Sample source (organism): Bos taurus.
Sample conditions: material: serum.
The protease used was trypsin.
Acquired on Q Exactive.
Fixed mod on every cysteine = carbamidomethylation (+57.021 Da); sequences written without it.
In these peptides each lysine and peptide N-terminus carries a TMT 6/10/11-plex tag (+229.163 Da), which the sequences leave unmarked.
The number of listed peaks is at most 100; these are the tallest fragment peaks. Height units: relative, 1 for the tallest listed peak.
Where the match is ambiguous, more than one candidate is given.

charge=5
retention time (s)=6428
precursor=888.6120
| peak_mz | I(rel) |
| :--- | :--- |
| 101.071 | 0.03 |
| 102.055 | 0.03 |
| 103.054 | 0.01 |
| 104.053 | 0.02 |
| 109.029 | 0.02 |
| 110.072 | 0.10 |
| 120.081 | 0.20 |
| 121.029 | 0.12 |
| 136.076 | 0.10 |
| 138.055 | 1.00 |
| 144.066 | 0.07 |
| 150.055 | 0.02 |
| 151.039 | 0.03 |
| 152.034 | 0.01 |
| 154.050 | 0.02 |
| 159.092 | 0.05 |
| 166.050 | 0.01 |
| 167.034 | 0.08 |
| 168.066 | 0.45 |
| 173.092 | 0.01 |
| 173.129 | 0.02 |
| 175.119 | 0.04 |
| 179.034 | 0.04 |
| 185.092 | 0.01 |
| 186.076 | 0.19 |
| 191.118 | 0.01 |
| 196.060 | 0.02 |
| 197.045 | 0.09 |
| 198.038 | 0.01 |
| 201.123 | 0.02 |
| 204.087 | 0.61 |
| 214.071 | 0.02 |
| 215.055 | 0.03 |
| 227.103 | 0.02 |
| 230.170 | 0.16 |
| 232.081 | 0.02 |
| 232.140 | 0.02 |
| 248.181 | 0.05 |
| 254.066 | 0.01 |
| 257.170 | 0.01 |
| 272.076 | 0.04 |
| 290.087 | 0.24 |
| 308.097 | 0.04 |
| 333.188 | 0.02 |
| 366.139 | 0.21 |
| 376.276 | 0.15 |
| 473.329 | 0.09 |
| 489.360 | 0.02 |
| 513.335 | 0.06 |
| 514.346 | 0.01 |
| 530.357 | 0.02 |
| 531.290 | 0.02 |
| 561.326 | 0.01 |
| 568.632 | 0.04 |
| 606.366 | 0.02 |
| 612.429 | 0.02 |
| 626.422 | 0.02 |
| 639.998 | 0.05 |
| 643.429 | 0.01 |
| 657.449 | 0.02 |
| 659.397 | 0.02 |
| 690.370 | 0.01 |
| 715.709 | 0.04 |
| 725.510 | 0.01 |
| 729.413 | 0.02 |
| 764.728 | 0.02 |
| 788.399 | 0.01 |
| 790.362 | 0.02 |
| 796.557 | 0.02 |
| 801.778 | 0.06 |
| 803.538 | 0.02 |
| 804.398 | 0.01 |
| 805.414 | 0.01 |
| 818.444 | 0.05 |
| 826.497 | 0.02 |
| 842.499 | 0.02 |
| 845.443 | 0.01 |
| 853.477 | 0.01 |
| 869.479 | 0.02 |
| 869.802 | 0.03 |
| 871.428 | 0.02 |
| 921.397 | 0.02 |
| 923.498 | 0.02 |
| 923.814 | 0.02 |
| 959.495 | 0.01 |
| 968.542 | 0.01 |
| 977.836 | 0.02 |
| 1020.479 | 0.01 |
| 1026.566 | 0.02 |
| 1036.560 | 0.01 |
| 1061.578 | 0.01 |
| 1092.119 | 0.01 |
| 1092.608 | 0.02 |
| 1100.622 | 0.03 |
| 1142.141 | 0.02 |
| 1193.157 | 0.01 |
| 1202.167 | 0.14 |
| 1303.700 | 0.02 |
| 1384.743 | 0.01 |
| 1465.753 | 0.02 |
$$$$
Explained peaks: 376.276 y1, 513.335 y2, 257.170 y2(2+), 626.422 y3, 826.497 y5, 1026.566 y7, 1061.578 b8, 561.326 y8-H2O(2+), 138.055 HexNAc fragment, 144.066 HexNAc fragment, 168.066 HexNAc-2H2O, 186.076 HexNAc-H2O, 204.087 HexNAc, 290.087 NeuGc-H2O, 308.097 NeuGc, 366.139 HexHexNAc, 801.778 Y1(3+), 869.479 Y2(3+), 923.498 Y3(3+), 1100.622 Y0(2+), 1202.167 Y1(2+), 1303.700 Y2(2+), 1384.743 Y3(2+), 1465.753 Y4(2+), 102.055 Imm-E, 110.072 Imm-H, 120.081 Imm-F, 230.170 tag ion
Candidate: GLGFN(HexNAc4Hex5NeuGc2)LTELAEAEIHK isolated at M+2 (90%)
Modified residues: an N-glycan of composition HexNAc4Hex5NeuGc2 on N5; Molecular formula: C178[13C]8H300N28[15N]2O92; Cleavages seen: 6 of 15; From protein: Alpha-1-antiproteinase (SERPINA1, P34955); Location: 101-116; Taxon: Bos taurus